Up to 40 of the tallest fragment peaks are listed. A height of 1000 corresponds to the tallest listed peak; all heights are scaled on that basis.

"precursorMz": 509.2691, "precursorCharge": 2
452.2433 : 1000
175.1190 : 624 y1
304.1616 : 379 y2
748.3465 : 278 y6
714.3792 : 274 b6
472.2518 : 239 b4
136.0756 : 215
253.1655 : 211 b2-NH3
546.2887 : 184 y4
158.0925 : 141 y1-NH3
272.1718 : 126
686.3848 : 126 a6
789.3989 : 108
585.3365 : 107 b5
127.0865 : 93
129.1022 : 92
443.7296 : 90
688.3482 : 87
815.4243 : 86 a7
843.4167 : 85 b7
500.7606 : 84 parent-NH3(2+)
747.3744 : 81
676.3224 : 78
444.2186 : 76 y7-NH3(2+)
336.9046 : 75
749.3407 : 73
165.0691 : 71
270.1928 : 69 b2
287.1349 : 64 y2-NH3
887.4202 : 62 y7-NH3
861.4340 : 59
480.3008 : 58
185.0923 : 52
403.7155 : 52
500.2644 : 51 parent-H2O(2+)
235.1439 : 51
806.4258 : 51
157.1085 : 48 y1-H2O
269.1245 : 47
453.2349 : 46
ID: LRSDLEER 99%
Calculated mass: 1016.5251 Da; Bonds covered: 5 of 7; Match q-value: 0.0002; Source protein: THO complex subunit 5 (PTSG_12465, F2UFM3); Protein positions: 184-191; Measured neutral mass: 1016.524 Da

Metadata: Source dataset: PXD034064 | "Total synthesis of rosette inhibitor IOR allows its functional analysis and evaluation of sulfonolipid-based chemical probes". Peptides were generated by digestion with trypsin.